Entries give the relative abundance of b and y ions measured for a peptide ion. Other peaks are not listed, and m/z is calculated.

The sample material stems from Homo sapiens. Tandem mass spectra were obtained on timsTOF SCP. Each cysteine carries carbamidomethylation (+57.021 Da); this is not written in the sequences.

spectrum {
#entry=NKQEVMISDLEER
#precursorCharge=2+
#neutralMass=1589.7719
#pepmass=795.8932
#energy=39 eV
* m/z = 243.145 | height = 48 | id = b2
* m/z = 371.204 | height = 37 | id = b3
* m/z = 433.204 | height = 64 | id = y3
* m/z = 500.246 | height = 42 | id = b4
* m/z = 546.288 | height = 76 | id = y4
* m/z = 599.315 | height = 74 | id = b5
* m/z = 661.315 | height = 46 | id = y5
* m/z = 730.355 | height = 65 | id = b6
* m/z = 748.347 | height = 100 | id = y6
* m/z = 843.439 | height = 44 | id = b7
* m/z = 861.431 | height = 67 | id = y7
* m/z = 930.471 | height = 44 | id = b8
* m/z = 992.472 | height = 78 | id = y8
* m/z = 1045.498 | height = 44 | id = b9
* m/z = 1091.540 | height = 52 | id = y9
* m/z = 1348.641 | height = 54 | id = y11
}

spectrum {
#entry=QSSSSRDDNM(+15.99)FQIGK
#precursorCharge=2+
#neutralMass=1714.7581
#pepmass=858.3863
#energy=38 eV
* m/z = 317.218 | height = 87 | id = y3
* m/z = 445.277 | height = 74 | id = y4
* m/z = 477.194 | height = 100 | id = b5
* m/z = 633.295 | height = 66 | id = b6
* m/z = 739.381 | height = 55 | id = y6
* m/z = 748.322 | height = 84 | id = b7
* m/z = 968.451 | height = 9 | id = y8
* m/z = 1271.496 | height = 43 | id = b11
}

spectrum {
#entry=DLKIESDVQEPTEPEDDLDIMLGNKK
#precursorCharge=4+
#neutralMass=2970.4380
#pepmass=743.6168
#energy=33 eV
* m/z = 357.213 | height = 65 | id = b3
* m/z = 401.203 | height = 95 | id = b7++
* m/z = 450.737 | height = 75 | id = b8++
* m/z = 470.297 | height = 96 | id = b4
* m/z = 599.340 | height = 72 | id = b5
* m/z = 627.814 | height = 63 | id = b11++
* m/z = 690.397 | height = 88 | id = y6
* m/z = 744.374 | height = 15 | id = y13++
* m/z = 801.399 | height = 44 | id = b7
* m/z = 808.895 | height = 58 | id = y14++
* m/z = 859.419 | height = 100 | id = y15++
* m/z = 900.467 | height = 25 | id = b8
* m/z = 907.946 | height = 75 | id = y16++
* m/z = 972.467 | height = 60 | id = y17++
* m/z = 1157.568 | height = 17 | id = b10
}

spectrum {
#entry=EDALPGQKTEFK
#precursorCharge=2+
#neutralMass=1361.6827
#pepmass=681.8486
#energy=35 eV
* m/z = 245.077 | height = 100 | id = b2
* m/z = 294.181 | height = 66 | id = y2
* m/z = 316.114 | height = 49 | id = b3
* m/z = 423.224 | height = 96 | id = y3
* m/z = 429.198 | height = 11 | id = b4
* m/z = 652.366 | height = 38 | id = y5
* m/z = 837.446 | height = 44 | id = y7
* m/z = 934.499 | height = 27 | id = y8
* m/z = 1047.583 | height = 25 | id = y9
}

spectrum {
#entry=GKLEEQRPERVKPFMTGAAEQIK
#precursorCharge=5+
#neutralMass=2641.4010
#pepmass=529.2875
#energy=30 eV
* m/z = 260.197 | height = 41 | id = y2
* m/z = 299.208 | height = 35 | id = b3
* m/z = 388.255 | height = 53 | id = y3
* m/z = 428.250 | height = 72 | id = b4
* m/z = 517.298 | height = 51 | id = y4
* m/z = 548.279 | height = 27 | id = y10++
* m/z = 557.293 | height = 39 | id = b5
* m/z = 588.335 | height = 100 | id = y5
* m/z = 612.328 | height = 32 | id = b10++
* m/z = 659.372 | height = 71 | id = y6
* m/z = 661.862 | height = 51 | id = b11++
* m/z = 685.352 | height = 18 | id = b6
* m/z = 716.394 | height = 52 | id = y7
* m/z = 788.437 | height = 21 | id = y14++
* m/z = 817.441 | height = 42 | id = y8
* m/z = 847.970 | height = 50 | id = b14++
* m/z = 913.491 | height = 48 | id = b15++
* m/z = 1067.548 | height = 22 | id = b9
}

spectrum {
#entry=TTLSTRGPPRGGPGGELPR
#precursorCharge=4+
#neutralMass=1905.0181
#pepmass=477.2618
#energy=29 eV
* m/z = 363.201 | height = 100 | id = y7++
* m/z = 385.256 | height = 59 | id = y3
* m/z = 456.251 | height = 73 | id = b9++
* m/z = 498.273 | height = 89 | id = y10++
* m/z = 514.298 | height = 75 | id = y4
* m/z = 546.799 | height = 30 | id = y11++
* m/z = 571.320 | height = 14 | id = y5
* m/z = 595.325 | height = 79 | id = y12++
* m/z = 623.836 | height = 78 | id = y13++
* m/z = 628.341 | height = 42 | id = y6
* m/z = 660.367 | height = 8 | id = b6
* m/z = 696.871 | height = 87 | id = b15++
* m/z = 701.887 | height = 84 | id = y14++
* m/z = 717.389 | height = 43 | id = b7
* m/z = 725.394 | height = 34 | id = y7
* m/z = 752.411 | height = 69 | id = y15++
* m/z = 782.416 | height = 39 | id = y8
* m/z = 839.437 | height = 40 | id = y9
}

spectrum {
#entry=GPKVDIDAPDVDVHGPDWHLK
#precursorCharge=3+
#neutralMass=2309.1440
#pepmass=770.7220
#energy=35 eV
* m/z = 382.245 | height = 66 | id = b4
* m/z = 397.256 | height = 70 | id = y3
* m/z = 495.251 | height = 100 | id = y8++
* m/z = 610.356 | height = 39 | id = b6
* m/z = 651.833 | height = 75 | id = y11++
* m/z = 661.335 | height = 66 | id = b13++
* m/z = 757.873 | height = 70 | id = y13++
* m/z = 758.376 | height = 47 | id = b15++
* m/z = 795.415 | height = 38 | id = y6
* m/z = 796.420 | height = 40 | id = b8
* m/z = 850.905 | height = 69 | id = y15++
* m/z = 852.436 | height = 57 | id = y7
* m/z = 864.415 | height = 78 | id = b17++
* m/z = 964.961 | height = 63 | id = y17++
* m/z = 1008.500 | height = 51 | id = b10
* m/z = 1014.495 | height = 69 | id = y18++
* m/z = 1078.542 | height = 70 | id = y19++
}